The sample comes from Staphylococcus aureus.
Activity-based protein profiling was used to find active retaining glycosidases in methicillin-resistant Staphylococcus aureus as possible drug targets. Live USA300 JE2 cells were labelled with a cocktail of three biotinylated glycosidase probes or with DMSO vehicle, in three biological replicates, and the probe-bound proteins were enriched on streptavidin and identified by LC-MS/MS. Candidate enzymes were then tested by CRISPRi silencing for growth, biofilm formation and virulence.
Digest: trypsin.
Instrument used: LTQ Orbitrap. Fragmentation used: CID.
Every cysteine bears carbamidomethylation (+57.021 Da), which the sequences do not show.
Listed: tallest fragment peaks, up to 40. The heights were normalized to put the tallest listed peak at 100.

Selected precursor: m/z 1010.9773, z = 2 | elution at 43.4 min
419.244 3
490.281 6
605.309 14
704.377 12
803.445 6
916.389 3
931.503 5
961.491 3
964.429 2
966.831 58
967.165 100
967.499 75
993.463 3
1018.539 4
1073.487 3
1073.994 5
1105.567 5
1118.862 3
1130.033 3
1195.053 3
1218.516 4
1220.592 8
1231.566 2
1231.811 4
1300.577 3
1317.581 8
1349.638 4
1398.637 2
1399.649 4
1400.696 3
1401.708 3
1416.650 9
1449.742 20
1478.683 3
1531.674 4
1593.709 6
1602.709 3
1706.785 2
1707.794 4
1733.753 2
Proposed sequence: NSIIDEEDSSQVVDAMLR
Est. probability: 99%
Close rivals: none
Formula: C82H137N23O34S
Calculated monoisotopic mass: 2019.9419 Da
Explained intensity: 29%
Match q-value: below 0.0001
Fragment annotation: y3 at 419.244 | y4 at 490.281 | y5 at 605.309 | y6 at 704.377 | y7 at 803.445 | b8 at 916.389 | y8 at 931.503 | y9 at 1018.539 | y10 at 1105.567 | b11 at 1218.516 | y11 at 1220.592 | b12 at 1317.581 | y12 at 1349.638 | b13-H2O at 1398.637 | b13-H2O iso1 at 1399.649 | b13 at 1416.650 | y13 at 1478.683 | b14 at 1531.674 | y14 at 1593.709 | b15 at 1602.709 | y15 at 1706.785 | y15 iso1 at 1707.794 | b16 at 1733.753